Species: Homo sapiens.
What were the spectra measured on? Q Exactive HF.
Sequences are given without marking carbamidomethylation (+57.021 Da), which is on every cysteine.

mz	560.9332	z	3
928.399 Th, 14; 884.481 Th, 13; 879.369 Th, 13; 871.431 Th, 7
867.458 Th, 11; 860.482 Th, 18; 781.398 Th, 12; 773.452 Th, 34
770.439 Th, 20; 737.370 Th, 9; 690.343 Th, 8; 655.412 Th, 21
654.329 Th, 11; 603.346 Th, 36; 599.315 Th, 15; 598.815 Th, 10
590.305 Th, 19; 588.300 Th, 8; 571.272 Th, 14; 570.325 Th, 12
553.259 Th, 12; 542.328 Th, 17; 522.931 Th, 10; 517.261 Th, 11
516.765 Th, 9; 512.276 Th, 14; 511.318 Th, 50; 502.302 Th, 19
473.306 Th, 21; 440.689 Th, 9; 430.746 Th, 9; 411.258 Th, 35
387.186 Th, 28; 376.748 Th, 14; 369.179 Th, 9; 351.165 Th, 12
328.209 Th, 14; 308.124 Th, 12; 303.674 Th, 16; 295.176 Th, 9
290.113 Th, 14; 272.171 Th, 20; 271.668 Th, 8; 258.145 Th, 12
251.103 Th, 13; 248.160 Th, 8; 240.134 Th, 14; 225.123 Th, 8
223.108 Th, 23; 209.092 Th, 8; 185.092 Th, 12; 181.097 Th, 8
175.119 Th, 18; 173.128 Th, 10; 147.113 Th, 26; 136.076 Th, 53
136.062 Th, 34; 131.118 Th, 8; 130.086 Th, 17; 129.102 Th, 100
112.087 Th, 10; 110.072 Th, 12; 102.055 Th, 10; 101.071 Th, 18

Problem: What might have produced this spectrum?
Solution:
* KEEPSQNDIS(+79.97)PKTK: firm

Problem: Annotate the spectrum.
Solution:
147.113	y(1)
248.160	y(2)
473.306	y(4)
258.145	b(2)
387.186	b(3)
571.272	b(5)
928.399	b(8)
129.102	y(1)-H2O
130.086	y(1)-NH3
542.328	y(5)-H3PO4
271.668	y(5)-H3PO4^2
655.412	y(6)-H3PO4
328.209	y(6)-H3PO4^2
770.439	y(7)-H3PO4
884.481	y(8)-H3PO4
598.815	y(11)-H3PO4^2
240.134	b(2)-H2O
369.179	b(3)-H2O
185.092	b(3)-H2O^2
553.259	b(5)-H2O
101.071	imm Q
102.055	imm E
599.315	y(11)-H3PO4^2 isotope

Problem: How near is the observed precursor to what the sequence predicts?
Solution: Compared with the calculated m/z (560.9329), the error amounts to +0.6 ppm.

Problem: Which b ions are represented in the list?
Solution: b2, b3, b5 and b8.

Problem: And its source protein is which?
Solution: Nucleolar RNA helicase 2 (DDX21, Q9NR30), residues 80 to 93.